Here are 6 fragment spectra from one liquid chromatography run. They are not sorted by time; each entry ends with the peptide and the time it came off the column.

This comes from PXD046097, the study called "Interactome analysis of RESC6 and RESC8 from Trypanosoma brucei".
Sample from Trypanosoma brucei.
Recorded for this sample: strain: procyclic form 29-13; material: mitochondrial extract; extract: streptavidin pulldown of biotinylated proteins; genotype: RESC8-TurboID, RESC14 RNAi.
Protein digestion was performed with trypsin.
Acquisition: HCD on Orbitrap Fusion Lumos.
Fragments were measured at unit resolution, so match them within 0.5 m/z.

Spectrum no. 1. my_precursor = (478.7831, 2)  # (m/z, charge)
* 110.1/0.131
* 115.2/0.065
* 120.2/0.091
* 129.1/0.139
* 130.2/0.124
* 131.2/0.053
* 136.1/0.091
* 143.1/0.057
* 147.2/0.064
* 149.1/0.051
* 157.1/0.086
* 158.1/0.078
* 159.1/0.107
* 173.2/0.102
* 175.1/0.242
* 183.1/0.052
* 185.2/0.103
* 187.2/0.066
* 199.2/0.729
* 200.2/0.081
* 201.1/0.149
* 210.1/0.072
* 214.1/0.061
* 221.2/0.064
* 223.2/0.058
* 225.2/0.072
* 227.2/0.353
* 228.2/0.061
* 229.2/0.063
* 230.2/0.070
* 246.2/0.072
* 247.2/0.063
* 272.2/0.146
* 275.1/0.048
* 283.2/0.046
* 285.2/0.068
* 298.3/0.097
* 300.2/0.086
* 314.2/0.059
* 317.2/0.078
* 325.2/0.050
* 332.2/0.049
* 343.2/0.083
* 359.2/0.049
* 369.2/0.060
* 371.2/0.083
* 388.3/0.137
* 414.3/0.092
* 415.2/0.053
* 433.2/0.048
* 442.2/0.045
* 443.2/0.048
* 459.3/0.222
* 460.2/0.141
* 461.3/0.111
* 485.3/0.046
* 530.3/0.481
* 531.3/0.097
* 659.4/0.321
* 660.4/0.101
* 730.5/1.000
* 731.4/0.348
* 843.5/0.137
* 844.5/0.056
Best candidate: LLAEAAAAAR
Estimated probability: 0.99
Peak identities: 157.1 (y1-18), 175.1 (y1), 199.2 (a2), 227.2 (b2), 229.2 (y2-17), 230.2 (y5^2), 246.2 (y2), 298.3 (b3), 300.2 (y3-17), 317.2 (y3), 371.2 (y4-17), 388.3 (y4), 442.2 (y5-17), 459.3 (y5), 530.3 (y6), 531.3 (y6 iso1), 659.4 (y7), 660.4 (y7 iso1), 730.5 (y8), 731.4 (y8 iso1), 843.5 (y9), 844.5 (y9 iso1)
Eluted at 32.1 min

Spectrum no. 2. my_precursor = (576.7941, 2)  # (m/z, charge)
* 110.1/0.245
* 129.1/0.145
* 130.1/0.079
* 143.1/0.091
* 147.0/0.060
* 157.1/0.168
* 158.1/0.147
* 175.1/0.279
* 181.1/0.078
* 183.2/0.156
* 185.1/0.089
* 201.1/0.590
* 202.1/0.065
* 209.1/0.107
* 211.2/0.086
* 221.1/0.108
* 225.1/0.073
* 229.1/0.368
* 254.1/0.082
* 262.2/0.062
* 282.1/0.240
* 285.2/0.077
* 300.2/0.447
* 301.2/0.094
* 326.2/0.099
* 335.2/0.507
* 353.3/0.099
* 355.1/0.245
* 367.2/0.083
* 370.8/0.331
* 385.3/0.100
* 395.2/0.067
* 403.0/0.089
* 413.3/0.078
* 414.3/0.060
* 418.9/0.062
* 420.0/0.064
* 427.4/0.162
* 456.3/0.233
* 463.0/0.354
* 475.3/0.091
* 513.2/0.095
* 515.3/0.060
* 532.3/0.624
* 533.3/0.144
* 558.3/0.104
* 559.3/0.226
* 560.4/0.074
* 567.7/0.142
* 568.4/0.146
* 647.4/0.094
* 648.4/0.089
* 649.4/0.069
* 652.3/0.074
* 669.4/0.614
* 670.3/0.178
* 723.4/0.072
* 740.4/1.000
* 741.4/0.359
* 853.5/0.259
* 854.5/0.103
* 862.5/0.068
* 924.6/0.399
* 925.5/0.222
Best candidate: EVAIAHGNGER
Estimated probability: 0.99
Peak identities: 110.1 (H immonium), 157.1 (y1-18), 175.1 (y1), 201.1 (a2), 211.2 (b2-18), 229.1 (b2), 282.1 (b3-18), 300.2 (b3), 335.2 (y6^2), 370.8 (y7^2), 385.3 (a4), 395.2 (b4-18), 413.3 (b4), 427.4 (y8^2), 456.3 (a5), 463.0 (y9^2), 475.3 (y4), 515.3 (y5-17), 532.3 (y5), 533.3 (y5 iso1), 567.7 (parent-18^2), 652.3 (y6-17), 669.4 (y6), 670.3 (y6 iso1), 723.4 (y7-17), 740.4 (y7), 741.4 (y7 iso1), 853.5 (y8), 854.5 (y8 iso1), 924.6 (y9), 925.5 (y9 iso1)
Eluted at 20.9 min

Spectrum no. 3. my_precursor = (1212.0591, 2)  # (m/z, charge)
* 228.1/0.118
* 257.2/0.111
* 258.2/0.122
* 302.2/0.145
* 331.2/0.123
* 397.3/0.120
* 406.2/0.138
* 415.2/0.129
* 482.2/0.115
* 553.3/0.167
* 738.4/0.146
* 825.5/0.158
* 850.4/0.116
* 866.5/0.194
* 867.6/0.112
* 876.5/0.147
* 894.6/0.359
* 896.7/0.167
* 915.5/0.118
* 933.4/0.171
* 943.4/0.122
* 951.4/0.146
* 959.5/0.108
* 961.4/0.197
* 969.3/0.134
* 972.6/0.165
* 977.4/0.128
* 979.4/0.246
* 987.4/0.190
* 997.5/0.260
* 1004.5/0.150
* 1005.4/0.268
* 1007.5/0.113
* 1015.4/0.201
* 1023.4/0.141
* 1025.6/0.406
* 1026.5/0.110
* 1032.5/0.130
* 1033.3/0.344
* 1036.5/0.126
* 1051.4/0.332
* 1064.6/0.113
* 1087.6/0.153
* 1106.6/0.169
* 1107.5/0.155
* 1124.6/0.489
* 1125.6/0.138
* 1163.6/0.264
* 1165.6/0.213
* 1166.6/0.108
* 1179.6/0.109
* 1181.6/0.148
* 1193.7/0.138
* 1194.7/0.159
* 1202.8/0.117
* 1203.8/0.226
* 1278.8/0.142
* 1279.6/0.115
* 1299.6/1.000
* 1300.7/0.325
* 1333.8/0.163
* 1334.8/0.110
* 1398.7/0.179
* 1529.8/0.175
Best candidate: EATLIDNHMVPDDFSGGAFMQK
Estimated probability: 0.99
Peak identities: 257.2 (y2-18), 258.2 (y2-17), 302.2 (b3), 397.3 (b4-18), 406.2 (y3), 415.2 (b4), 553.3 (y4), 738.4 (y7), 825.5 (y8), 866.5 (a8), 876.5 (b8-18), 894.6 (b8), 972.6 (y9), 997.5 (a9), 1007.5 (b9-18), 1025.6 (b9), 1026.5 (b9 iso1), 1087.6 (y10), 1106.6 (b10-18), 1124.6 (b10), 1125.6 (b10 iso1), 1299.6 (y12), 1300.7 (y12 iso1), 1398.7 (y13), 1529.8 (y14)
Eluted at 57.2 min

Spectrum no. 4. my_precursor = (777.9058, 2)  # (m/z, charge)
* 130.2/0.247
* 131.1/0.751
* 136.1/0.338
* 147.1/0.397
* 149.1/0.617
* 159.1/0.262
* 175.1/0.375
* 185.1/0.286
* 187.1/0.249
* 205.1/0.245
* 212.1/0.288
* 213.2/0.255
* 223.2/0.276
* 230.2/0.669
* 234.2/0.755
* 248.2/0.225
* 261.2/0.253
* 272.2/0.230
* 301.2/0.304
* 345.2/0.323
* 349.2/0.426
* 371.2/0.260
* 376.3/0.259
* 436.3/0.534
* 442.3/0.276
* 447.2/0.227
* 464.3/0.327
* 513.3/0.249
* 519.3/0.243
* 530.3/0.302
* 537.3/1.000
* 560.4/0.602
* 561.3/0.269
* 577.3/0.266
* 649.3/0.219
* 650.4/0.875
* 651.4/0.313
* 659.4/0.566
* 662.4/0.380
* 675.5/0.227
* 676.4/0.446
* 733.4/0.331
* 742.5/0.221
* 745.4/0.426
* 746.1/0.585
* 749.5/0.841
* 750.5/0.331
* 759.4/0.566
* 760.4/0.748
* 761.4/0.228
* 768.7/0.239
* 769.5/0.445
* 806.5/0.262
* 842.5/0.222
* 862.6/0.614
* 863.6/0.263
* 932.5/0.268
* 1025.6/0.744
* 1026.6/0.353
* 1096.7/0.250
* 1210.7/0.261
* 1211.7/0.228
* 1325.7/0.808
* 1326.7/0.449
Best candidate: TKDNAYIVITSDSK
Estimated probability: 0.99
Peak identities: 130.2 (y1-17), 136.1 (Y immonium), 147.1 (y1), 212.1 (b2-18), 230.2 (b2), 234.2 (y2), 345.2 (b3), 349.2 (y3), 436.3 (y4), 442.3 (b4-17), 513.3 (b5-17), 519.3 (y5-18), 530.3 (b5), 537.3 (y5), 560.4 (b10^2), 650.4 (y6), 651.4 (y6 iso1), 675.5 (b6-18), 676.4 (b6-17), 749.5 (y7), 750.5 (y7 iso1), 806.5 (b7), 862.6 (y8), 863.6 (y8 iso1), 1025.6 (y9), 1026.6 (y9 iso1), 1096.7 (y10), 1210.7 (y11), 1211.7 (y11 iso1), 1325.7 (y12), 1326.7 (y12 iso1)
Eluted at 35.2 min

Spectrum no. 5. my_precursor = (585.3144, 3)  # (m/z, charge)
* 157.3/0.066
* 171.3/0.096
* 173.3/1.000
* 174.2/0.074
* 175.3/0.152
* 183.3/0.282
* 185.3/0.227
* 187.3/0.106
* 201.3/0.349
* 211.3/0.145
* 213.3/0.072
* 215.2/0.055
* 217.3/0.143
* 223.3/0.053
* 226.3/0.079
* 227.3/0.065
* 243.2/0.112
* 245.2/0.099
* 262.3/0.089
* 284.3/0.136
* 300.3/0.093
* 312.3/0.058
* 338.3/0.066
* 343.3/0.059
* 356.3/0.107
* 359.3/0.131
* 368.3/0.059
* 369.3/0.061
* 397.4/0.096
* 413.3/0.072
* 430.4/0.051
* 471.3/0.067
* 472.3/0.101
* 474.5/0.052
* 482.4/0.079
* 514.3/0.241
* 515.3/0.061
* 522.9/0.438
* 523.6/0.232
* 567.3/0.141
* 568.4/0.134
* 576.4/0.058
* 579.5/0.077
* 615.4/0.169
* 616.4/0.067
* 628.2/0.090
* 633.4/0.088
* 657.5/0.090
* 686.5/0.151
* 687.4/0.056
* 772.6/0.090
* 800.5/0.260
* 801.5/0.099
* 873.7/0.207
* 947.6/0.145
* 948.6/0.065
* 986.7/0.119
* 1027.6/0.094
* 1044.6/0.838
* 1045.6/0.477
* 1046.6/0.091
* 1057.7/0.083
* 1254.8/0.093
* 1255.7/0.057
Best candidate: TVLGEPLPFNATTTHR
Estimated probability: 0.99
Peak identities: 173.3 (a2), 175.3 (y1), 201.3 (b2), 312.3 (y2), 413.3 (y3), 472.3 (a5), 474.5 (y8^2), 482.4 (b5-18), 514.3 (y4), 515.3 (y4 iso1), 522.9 (y9^2), 615.4 (y5), 616.4 (y5 iso1), 628.2 (y11^2), 686.5 (y6), 687.4 (y6 iso1), 800.5 (y7), 801.5 (y7 iso1), 947.6 (y8), 948.6 (y8 iso1), 1027.6 (y9-17), 1044.6 (y9), 1045.6 (y9 iso1), 1254.8 (y11), 1255.7 (y11 iso1)
Eluted at 49.1 min

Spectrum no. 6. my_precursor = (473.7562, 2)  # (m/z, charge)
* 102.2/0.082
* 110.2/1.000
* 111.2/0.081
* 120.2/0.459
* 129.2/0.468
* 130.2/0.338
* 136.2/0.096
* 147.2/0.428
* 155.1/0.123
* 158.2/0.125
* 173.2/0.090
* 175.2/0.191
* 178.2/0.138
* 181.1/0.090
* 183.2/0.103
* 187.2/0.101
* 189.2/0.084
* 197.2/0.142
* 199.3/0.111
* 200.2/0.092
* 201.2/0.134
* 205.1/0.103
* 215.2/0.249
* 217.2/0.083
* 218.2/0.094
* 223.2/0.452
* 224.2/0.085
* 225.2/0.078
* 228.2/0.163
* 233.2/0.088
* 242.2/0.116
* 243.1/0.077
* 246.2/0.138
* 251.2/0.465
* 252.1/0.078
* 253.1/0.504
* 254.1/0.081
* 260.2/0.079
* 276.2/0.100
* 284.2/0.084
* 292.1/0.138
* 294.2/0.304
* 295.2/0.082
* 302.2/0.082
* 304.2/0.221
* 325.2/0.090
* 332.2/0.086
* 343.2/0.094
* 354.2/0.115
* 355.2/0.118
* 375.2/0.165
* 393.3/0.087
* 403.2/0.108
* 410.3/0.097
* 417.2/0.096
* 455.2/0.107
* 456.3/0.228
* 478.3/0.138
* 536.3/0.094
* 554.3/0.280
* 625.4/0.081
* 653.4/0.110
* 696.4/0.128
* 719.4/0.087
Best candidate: HLTSDVFK
Estimated probability: 0.98
Peak identities: 120.2 (F immonium), 129.2 (y1-18), 147.2 (y1), 223.2 (a2), 233.2 (b2-18), 251.2 (b2), 276.2 (y2-18), 294.2 (y2), 393.3 (y3), 536.3 (b5-18), 554.3 (b5), 653.4 (b6), 696.4 (y6)
Eluted at 30.8 min